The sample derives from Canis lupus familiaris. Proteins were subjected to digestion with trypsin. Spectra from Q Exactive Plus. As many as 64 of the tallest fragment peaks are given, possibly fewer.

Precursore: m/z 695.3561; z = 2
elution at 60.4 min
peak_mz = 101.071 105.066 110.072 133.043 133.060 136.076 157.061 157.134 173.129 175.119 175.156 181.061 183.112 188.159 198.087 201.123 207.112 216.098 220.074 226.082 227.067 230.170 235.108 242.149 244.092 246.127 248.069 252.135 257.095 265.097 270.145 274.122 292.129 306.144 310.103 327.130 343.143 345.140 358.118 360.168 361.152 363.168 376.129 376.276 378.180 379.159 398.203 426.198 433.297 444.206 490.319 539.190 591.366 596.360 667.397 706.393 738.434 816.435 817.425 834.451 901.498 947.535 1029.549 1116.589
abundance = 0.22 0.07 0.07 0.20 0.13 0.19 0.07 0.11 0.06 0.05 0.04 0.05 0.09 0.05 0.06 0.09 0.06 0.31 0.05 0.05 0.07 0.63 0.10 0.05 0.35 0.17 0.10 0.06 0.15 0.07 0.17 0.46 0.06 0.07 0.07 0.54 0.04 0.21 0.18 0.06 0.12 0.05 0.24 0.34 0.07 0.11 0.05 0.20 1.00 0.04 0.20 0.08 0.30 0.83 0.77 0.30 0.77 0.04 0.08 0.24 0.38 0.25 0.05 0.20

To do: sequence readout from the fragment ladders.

The 2+ precursor at m/z 695.3561 corresponds to a neutral mass of 1388.698 Da.

From a start of water plus a proton (19.018), the y ions read from the C-terminal end:
y1 376.276: +357.258 = K(+229.16)
y2 433.297: +57.021 = G
y3 596.360: +163.063 = Y
y4 667.397: +71.037 = A
y5 738.434: +71.037 = A
y6 901.498: +163.064 = Y
y7 1029.549: +128.051 = Q
y8 1116.589: +87.040 = S
Step from the final y ion to the whole peptide (MH+): 273.12 = a gap that fits C(+57.02) + L/I, or S + W (order open)

Take a proton (1.007) as the start and read the b series from the N-terminus:
b2 274.122: +273.115 = a gap that fits C(+57.02) + L/I, or S + W (order open)
b3 361.152: +87.030 = S

What the steps support is (273.115 Da)SQYAAYGK[TMT6plex]; they leave the rest open.

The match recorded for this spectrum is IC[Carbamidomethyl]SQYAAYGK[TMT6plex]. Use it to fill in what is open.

- IC[Carbamidomethyl]: calculated 273.115, observed 273.115
Calculated mass 1388.696 Da; observed 1388.698 Da.

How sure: near certain, 99%
Assigned peaks: [(101.071, "Imm-Q"), (133.043, "Imm-C(cam)"), (136.076, "Imm-Y"), (198.087, "SQ-H2O internal"), (207.112, "YA-CO internal"), (216.098, "SQ internal"), (220.074, "C[Carbamidomethyl]S-CO internal"), (230.170, "tag ion"), (235.108, "YA internal"), (246.127, "a2"), (248.069, "C[Carbamidomethyl]S internal"), (274.122, "b2"), (292.129, "QY internal"), (306.144, "YAA internal"), (343.143, "b3-H2O"), (358.118, "C[Carbamidomethyl]SQ-H2O internal"), (361.152, "b3"), (363.168, "QYA internal"), (376.129, "C[Carbamidomethyl]SQ internal"), (376.276, "y1"), (379.159, "SQY internal"), (433.297, "y2"), (539.190, "C[Carbamidomethyl]SQY internal"), (596.360, "y3"), (667.397, "y4"), (738.434, "y5"), (901.498, "y6"), (1029.549, "y7"), (1116.589, "y8")]